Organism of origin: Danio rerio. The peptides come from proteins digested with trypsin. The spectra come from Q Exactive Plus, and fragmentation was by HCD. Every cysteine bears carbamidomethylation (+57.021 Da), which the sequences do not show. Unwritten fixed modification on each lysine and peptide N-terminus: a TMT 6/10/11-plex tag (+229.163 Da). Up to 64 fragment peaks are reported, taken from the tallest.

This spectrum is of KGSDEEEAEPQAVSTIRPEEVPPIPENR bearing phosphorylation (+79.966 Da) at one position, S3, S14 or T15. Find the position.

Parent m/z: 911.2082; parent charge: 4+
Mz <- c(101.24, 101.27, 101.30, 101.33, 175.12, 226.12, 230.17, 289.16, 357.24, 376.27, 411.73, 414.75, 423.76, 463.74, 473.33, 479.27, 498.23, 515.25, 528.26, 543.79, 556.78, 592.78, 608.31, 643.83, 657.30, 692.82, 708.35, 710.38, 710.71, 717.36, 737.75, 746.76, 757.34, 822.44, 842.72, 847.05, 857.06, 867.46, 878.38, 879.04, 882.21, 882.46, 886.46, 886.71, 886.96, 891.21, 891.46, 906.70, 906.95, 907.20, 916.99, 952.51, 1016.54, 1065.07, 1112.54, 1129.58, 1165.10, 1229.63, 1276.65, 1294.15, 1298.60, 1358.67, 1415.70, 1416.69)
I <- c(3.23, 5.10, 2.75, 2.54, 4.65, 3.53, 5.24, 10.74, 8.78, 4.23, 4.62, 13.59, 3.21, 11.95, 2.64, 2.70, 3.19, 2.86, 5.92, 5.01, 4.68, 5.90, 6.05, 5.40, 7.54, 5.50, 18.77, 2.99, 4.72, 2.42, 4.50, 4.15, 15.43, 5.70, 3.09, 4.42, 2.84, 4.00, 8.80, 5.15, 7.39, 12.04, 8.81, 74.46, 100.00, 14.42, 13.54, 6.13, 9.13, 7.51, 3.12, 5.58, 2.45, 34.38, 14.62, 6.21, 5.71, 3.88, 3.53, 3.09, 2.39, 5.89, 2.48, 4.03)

The modification must be on S3, not on S14, to fit b4^2+ at 463.74, b9^2+ at 757.34 and y19^2+ at 1065.07. Ion evidence (b4^2+ at 463.74, b9^2+ at 757.34 and y19^2+ at 1065.07) fits S3, not T15. The modified residue is S3: KGS(ph)DEEEAEPQAVSTIRPEEVPPIPENR.

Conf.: 99%
Fragment annotation: 175.12 y1, 226.12 PQ internal, 230.17 whole tag, 289.16 y2, 357.24 b3-H3PO4^2+, 411.73 y7^2+, 414.75 b4-H3PO4^2+, 463.74 b4^2+, 479.27 b5-H3PO4^2+, 498.23 y4-NH3, 515.25 y4, 528.26 b5^2+, 543.79 b6-H3PO4^2+, 592.78 b6^2+, 608.31 b7-H3PO4^2+, 643.83 b8-H3PO4^2+, 657.30 b7^2+, 692.82 b8^2+, 708.35 b9-H3PO4^2+, 710.38 y19^3+, 710.71 y19^3+ iso1, 757.34 b9^2+, 822.44 y7, 867.46 y15^2+, 886.71 p-H3PO4^4+, 886.96 p-H3PO4^4+ iso1, 906.70 p-H2O^4+, 906.95 p-NH3^4+, 907.20 p-NH3^4+ iso1, 916.99 y16^2+, 952.51 y17^2+, 1016.54 y18^2+, 1065.07 y19^2+, 1165.10 y21^2+, 1229.63 y22^2+, 1276.65 y11, 1294.15 y23^2+, 1358.67 y24^2+, 1415.70 b9-H3PO4, 1416.69 b9-H3PO4 iso1